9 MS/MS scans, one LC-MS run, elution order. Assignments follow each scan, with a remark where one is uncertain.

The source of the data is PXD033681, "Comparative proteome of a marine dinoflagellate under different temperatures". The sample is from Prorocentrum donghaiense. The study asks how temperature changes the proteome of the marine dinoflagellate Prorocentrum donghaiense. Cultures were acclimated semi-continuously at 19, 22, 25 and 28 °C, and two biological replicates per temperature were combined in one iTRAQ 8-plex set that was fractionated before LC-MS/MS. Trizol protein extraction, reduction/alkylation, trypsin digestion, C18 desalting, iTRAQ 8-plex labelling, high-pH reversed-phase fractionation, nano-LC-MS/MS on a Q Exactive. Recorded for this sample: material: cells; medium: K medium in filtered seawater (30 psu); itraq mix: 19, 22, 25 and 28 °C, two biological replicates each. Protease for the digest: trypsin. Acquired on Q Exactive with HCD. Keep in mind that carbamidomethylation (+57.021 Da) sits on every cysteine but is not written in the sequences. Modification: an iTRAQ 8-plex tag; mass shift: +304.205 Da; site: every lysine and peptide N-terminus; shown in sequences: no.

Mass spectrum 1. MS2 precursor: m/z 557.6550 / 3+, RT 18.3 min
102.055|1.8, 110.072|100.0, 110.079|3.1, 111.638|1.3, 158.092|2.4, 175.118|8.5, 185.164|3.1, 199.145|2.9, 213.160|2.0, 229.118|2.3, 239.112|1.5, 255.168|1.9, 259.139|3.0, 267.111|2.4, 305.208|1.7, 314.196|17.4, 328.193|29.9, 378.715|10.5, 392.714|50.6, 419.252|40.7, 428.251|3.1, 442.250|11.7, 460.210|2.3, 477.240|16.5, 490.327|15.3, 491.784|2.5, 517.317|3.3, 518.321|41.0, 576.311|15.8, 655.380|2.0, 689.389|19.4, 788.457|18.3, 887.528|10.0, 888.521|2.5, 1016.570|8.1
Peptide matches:
- NVHEVVLVGGSTR	99%
Matched intensity: 89% | Bond coverage: 9 of 12 | Observed mass: 1669.943 Da | Order taken from the database: G9-T12
Peak labels:
m/z 102.06: imm(E)
m/z 110.07: imm(H)
m/z 158.09: y1-NH3
m/z 175.12: y1
m/z 185.16: internal-VL-CO
m/z 199.15: internal-VV
m/z 213.16: internal-VL
m/z 229.12: internal-EV
m/z 259.14: y2-NH3
m/z 328.19: b3²⁺
m/z 392.71: b4²⁺
m/z 419.25: b1
m/z 442.25: b5²⁺
m/z 460.21: y5-NH3
m/z 477.24: y5
m/z 490.33: a2
m/z 491.78: b6²⁺
m/z 518.32: b2
m/z 576.31: y6
m/z 655.38: b3
m/z 689.39: y7
m/z 788.46: y8
m/z 887.53: y9
m/z 1016.57: y10

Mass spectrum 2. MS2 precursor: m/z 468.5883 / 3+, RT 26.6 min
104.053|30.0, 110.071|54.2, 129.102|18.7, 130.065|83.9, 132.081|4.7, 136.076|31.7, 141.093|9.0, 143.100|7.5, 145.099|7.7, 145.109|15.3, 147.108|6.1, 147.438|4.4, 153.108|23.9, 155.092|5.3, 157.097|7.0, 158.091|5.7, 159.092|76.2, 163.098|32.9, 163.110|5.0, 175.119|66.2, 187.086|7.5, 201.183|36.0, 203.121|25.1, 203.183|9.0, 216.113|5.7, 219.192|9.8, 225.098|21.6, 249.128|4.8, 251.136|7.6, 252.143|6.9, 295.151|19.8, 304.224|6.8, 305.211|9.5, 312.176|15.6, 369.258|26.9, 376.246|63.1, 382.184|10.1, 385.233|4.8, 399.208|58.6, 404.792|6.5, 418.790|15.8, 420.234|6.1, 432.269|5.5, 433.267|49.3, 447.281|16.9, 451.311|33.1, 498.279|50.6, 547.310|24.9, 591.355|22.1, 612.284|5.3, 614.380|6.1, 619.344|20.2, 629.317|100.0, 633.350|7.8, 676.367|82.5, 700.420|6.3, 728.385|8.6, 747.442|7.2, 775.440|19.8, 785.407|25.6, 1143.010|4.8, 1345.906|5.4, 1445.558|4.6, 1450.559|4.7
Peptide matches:
- AGWGVMVSHR	99%
Matched intensity: 61% | Bond coverage: 9 of 9 | Observed mass: 1402.743 Da | Order taken from the database: none
Peak labels:
m/z 104.05: imm(M)
m/z 110.07: imm(H)
m/z 129.10: internal-GV-CO
m/z 157.10: internal-GV
m/z 158.09: y1-NH3
m/z 159.09: imm(W)
m/z 175.12: y1
m/z 225.10: internal-SH
m/z 295.15: y2-NH3
m/z 305.21: tag ion
m/z 312.18: y2
m/z 376.25: b1
m/z 382.18: y3-NH3
m/z 399.21: y3
m/z 433.27: b2
m/z 498.28: y4
m/z 591.36: a3
m/z 612.28: y5-NH3
m/z 619.34: b3
m/z 629.32: y5
m/z 676.37: b4
m/z 728.39: y6
m/z 747.44: a5
m/z 775.44: b5
m/z 785.41: y7

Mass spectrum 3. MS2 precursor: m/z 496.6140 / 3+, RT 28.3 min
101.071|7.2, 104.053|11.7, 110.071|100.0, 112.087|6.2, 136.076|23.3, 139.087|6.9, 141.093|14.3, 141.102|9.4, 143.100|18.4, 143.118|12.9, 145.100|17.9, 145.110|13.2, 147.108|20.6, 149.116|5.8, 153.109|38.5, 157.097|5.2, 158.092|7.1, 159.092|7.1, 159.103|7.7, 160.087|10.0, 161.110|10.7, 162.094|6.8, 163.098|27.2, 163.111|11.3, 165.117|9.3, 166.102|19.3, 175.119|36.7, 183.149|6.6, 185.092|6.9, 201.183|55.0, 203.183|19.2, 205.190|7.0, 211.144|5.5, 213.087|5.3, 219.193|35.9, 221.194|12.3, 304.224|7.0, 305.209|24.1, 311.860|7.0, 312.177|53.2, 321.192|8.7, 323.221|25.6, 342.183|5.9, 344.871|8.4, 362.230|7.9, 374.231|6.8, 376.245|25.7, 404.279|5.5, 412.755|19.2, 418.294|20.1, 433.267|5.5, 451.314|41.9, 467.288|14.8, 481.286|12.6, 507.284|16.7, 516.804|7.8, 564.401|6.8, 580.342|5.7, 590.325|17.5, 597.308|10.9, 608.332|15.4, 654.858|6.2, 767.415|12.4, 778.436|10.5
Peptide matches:
- AMTIGIAVDHR	99%
Matched intensity: 34% | Bond coverage: 8 of 10 | Observed mass: 1486.820 Da | Order taken from the database: A7-D9
Peak labels:
m/z 104.05: imm(M)
m/z 110.07: imm(H)
m/z 112.09: imm(R-NH3)
m/z 158.09: y1-NH3
m/z 175.12: y1
m/z 305.21: tag ion
m/z 312.18: y2
m/z 376.25: b1
m/z 507.28: b2
m/z 580.34: a3
m/z 590.33: b3-H2O
m/z 597.31: y5
m/z 608.33: b3
m/z 767.42: y7
m/z 778.44: b5

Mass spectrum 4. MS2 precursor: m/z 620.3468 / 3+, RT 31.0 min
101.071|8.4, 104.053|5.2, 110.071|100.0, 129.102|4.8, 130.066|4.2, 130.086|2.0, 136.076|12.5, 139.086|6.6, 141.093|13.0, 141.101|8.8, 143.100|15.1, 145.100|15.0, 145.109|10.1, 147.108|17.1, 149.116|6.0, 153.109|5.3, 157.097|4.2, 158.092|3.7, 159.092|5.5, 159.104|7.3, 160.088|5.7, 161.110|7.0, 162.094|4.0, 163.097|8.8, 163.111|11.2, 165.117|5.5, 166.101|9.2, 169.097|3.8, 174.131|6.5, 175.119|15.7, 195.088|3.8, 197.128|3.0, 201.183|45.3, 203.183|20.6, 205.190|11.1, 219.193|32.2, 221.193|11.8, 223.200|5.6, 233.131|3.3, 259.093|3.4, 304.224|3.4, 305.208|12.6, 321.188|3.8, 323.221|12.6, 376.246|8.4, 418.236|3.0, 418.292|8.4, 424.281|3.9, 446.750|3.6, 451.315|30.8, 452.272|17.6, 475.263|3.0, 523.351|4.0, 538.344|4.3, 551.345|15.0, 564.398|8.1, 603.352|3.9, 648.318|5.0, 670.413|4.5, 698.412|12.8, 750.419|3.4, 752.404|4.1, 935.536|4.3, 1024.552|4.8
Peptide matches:
- FVFHGGSGSDLK	80%
Observed mass: 1858.019 Da
Peak labels:
m/z 110.07: imm(H)
m/z 305.21: tag ion
m/z 418.24: b4²⁺
m/z 424.28: a1
m/z 446.75: b5²⁺
m/z 451.32: y1
m/z 475.26: b6²⁺
m/z 523.35: a2
m/z 551.35: b2
m/z 564.40: y2
m/z 648.32: b10²⁺
m/z 670.41: a3
m/z 698.41: b3
m/z 1024.55: y8

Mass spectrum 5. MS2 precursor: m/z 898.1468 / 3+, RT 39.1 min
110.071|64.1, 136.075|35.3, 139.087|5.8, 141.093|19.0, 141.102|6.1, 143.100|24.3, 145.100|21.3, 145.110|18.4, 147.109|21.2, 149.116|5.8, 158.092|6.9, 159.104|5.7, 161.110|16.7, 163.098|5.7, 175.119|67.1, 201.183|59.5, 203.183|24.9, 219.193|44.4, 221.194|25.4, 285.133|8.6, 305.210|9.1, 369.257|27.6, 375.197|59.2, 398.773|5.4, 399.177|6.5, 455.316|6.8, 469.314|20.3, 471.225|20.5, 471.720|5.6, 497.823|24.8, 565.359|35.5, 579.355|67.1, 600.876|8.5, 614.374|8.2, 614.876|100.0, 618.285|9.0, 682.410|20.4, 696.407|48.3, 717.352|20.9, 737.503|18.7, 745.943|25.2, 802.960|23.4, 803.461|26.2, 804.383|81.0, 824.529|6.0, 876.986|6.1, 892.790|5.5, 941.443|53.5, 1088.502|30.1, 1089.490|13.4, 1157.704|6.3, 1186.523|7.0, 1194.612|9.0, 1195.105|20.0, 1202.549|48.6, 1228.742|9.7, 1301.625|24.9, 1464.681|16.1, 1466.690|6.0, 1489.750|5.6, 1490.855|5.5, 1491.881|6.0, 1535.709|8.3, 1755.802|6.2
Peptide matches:
- KSLGYAYVNFHSVQDAER	99%
Matched intensity: 68% | Bond coverage: 15 of 17 | Observed mass: 2691.419 Da | Order taken from the database: Q14-D15, A16-E17
Peak labels:
m/z 110.07: imm(H)
m/z 136.08: imm(Y)
m/z 158.09: y1-NH3
m/z 175.12: y1
m/z 285.13: internal-FH
m/z 305.21: tag ion
m/z 369.26: b1²⁺
m/z 375.20: y3
m/z 399.18: internal-NFH
m/z 469.31: b3²⁺
m/z 471.23: y8²⁺
m/z 497.82: b4²⁺
m/z 579.36: b5²⁺
m/z 614.88: b6²⁺
m/z 618.29: y5
m/z 696.41: b7²⁺
m/z 717.35: y6
m/z 737.50: b1
m/z 745.94: b8²⁺
m/z 802.96: b9²⁺
m/z 803.46: b9²⁺+i
m/z 804.38: y7
m/z 824.53: b2
m/z 941.44: y8
m/z 1088.50: y9
m/z 1157.70: b5
m/z 1202.55: y10
m/z 1228.74: b6
m/z 1301.63: y11
m/z 1464.68: y12
m/z 1490.86: b8
m/z 1535.71: y13
m/z 1755.80: y15

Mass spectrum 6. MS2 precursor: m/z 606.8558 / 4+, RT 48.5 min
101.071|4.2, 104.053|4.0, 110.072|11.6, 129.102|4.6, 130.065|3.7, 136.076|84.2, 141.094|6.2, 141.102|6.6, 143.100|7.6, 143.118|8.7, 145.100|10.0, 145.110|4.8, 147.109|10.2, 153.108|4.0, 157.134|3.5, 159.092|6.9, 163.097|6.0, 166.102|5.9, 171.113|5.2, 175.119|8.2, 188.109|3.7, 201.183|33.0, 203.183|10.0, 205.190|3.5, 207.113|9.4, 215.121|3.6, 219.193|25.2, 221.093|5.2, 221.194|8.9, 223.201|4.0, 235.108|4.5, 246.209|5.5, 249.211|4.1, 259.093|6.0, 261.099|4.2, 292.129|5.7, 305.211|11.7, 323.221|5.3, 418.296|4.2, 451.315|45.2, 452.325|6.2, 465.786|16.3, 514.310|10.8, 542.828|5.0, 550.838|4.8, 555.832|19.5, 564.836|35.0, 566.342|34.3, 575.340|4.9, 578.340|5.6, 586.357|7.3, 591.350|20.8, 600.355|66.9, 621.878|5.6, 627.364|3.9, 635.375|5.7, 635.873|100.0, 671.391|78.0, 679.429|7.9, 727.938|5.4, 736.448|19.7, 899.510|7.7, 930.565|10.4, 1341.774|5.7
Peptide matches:
- RIINEPTAAAIAYGLDK	95%
Matched intensity: 69% | Bond coverage: 12 of 16 | Observed mass: 2423.394 Da | Order taken from the database: R1-E5
Peak labels:
m/z 136.08: imm(Y)
m/z 143.12: internal-GL-CO
m/z 171.11: internal-GL
m/z 207.11: internal-AY-CO
m/z 221.09: internal-YG
m/z 235.11: internal-AY
m/z 292.13: internal-AYG
m/z 305.21: tag ion
m/z 451.32: y1
m/z 465.79: b5²⁺
m/z 514.31: b6²⁺
m/z 555.83: b7-H2O²⁺
m/z 564.84: b7²⁺
m/z 566.34: y2
m/z 591.35: b8-H2O²⁺
m/z 600.36: b8²⁺
m/z 627.36: b9-NH3²⁺
m/z 635.87: b9²⁺
m/z 671.39: b10²⁺
m/z 679.43: y3
m/z 727.94: b11²⁺
m/z 736.45: y4
m/z 899.51: y5
m/z 930.57: b5
m/z 1341.77: b10

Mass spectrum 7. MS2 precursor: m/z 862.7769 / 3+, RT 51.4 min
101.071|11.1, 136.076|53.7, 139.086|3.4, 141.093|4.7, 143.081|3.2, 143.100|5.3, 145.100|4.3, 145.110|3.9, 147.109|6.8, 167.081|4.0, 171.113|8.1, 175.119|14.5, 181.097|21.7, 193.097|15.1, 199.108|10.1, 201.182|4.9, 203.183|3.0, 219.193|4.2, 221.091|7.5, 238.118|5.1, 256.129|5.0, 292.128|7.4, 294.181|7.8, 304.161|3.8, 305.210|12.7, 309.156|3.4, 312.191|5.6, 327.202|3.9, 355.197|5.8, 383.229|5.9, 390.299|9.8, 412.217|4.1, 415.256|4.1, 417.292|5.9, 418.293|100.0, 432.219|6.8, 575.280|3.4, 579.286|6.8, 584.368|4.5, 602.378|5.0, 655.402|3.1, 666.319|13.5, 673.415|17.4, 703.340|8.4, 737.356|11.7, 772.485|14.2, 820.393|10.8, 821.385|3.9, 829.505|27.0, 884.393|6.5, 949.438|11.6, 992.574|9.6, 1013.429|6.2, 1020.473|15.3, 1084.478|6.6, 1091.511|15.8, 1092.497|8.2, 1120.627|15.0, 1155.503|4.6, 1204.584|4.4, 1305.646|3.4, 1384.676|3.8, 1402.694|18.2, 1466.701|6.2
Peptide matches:
- IPSAVGYQPTLASEMASFQER	99%
Matched intensity: 72% | Bond coverage: 15 of 20 | Protein match: H(+)-transporting two-sector ATPase (atpB, A8CCZ5) | Observed mass: 2585.309 Da | Order taken from the database: P2-S3, P9-L11, S13-M15
Peak labels:
m/z 101.07: imm(Q)
m/z 136.08: imm(Y)
m/z 171.11: internal-AV
m/z 175.12: y1
m/z 181.10: internal-PT-H2O
m/z 193.10: internal-GY-CO
m/z 199.11: internal-PT
m/z 221.09: internal-GY
m/z 238.12: internal-PSA-H2O
m/z 256.13: internal-PSA
m/z 292.13: internal-YQ
m/z 294.18: internal-PTL-H2O
m/z 304.16: y2
m/z 305.21: tag ion
m/z 312.19: internal-PTL
m/z 355.20: internal-PSAV
m/z 383.23: internal-PTLA
m/z 390.30: a1
m/z 412.22: internal-PSAVG
m/z 418.29: b1
m/z 432.22: y3
m/z 575.28: internal-PSAVGY
m/z 579.29: y4
m/z 584.37: b3-H2O
m/z 602.38: b3
m/z 655.40: b4-H2O
m/z 666.32: y5
m/z 673.42: b4
m/z 737.36: y6
m/z 772.49: b5
m/z 829.51: b6
m/z 992.57: b7
m/z 1084.48: y9
m/z 1120.63: b8
m/z 1155.50: y10
m/z 1466.70: y13

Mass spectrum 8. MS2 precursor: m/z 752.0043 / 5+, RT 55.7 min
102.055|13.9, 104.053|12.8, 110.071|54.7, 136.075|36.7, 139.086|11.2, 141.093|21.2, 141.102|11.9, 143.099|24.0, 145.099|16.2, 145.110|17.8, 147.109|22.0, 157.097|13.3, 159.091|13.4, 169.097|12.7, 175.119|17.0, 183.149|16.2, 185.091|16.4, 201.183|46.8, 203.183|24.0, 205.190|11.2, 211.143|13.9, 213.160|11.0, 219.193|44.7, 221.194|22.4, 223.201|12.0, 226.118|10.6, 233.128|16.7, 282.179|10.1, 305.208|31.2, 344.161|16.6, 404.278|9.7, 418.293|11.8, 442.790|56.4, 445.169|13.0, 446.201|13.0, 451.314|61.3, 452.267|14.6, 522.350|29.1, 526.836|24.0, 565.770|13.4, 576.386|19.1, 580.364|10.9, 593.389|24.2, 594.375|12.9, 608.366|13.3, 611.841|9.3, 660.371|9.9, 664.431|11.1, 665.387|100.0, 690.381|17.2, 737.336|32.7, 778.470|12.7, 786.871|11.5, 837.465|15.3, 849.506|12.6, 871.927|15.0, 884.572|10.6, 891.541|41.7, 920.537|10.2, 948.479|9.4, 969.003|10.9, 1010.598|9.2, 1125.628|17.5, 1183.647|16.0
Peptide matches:
- FKPAYNPYTEPSMEIFGFHPTLEK	90%
Matched intensity: 42% | Bond coverage: 9 of 23 | Observed mass: 3754.985 Da | Order taken from the database: F1-K2, P3-A4, P7-E10, P11-I15, F16-H19, P20-L22
Peak labels:
m/z 102.06: imm(E)
m/z 104.05: imm(M)
m/z 110.07: imm(H)
m/z 136.08: imm(Y)
m/z 305.21: tag ion
m/z 442.79: b2²⁺
m/z 445.17: internal-EPSM
m/z 446.20: internal-PAYN
m/z 451.31: y1
m/z 526.84: b4²⁺
m/z 580.36: y2
m/z 608.37: b5²⁺
m/z 665.39: b6²⁺
m/z 690.38: y9²⁺
m/z 837.47: b9-NH3²⁺
m/z 884.57: b2
m/z 891.54: y5
m/z 969.00: y14²⁺
m/z 1010.60: y6-H2O

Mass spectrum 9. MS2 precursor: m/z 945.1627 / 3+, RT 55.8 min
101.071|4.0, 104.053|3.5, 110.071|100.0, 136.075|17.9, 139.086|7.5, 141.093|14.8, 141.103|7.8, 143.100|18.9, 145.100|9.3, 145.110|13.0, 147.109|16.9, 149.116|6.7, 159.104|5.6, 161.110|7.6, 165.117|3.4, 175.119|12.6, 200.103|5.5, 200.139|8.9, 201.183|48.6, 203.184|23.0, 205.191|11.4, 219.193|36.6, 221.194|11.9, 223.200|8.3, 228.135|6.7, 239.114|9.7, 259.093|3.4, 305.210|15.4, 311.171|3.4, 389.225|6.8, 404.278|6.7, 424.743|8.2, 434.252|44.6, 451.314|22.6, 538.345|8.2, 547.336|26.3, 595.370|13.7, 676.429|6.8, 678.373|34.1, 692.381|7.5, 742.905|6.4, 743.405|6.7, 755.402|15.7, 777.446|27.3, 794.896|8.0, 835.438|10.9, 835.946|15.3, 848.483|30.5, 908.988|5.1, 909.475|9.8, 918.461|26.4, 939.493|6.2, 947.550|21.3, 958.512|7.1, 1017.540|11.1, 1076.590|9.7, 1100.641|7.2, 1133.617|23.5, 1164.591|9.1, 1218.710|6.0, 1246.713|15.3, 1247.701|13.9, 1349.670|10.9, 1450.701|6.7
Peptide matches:
- ELMVAVEGLHTGQFVYCGSK	99%
Matched intensity: 61% | Bond coverage: 18 of 19 | Protein match: 60S ribosomal protein L8 (PCOR1329_LOCUS54470, A0ABN9V6R5) | Observed mass: 2832.466 Da | Order taken from the database: G12-Q13
Peak labels:
m/z 101.07: imm(Q)
m/z 104.05: imm(M)
m/z 110.07: imm(H)
m/z 136.08: imm(Y)
m/z 239.11: internal-HT
m/z 305.21: tag ion
m/z 434.25: b1
m/z 451.31: y1
m/z 538.35: y2
m/z 547.34: b2
m/z 595.37: y3
m/z 678.37: b3
m/z 692.38: b10²⁺
m/z 742.91: b11²⁺
m/z 743.41: b11²⁺+i
m/z 755.40: y4
m/z 777.45: b4
m/z 835.44: b13²⁺
m/z 835.95: b13²⁺+i
m/z 848.48: b5
m/z 908.99: b14²⁺
m/z 918.46: y5
m/z 939.49: precursor-NH3³⁺
m/z 947.55: b6
m/z 958.51: b15²⁺
m/z 1017.54: y6
m/z 1076.59: b7
m/z 1133.62: b8
m/z 1164.59: y7
m/z 1246.71: b9
m/z 1349.67: y9
m/z 1450.70: y10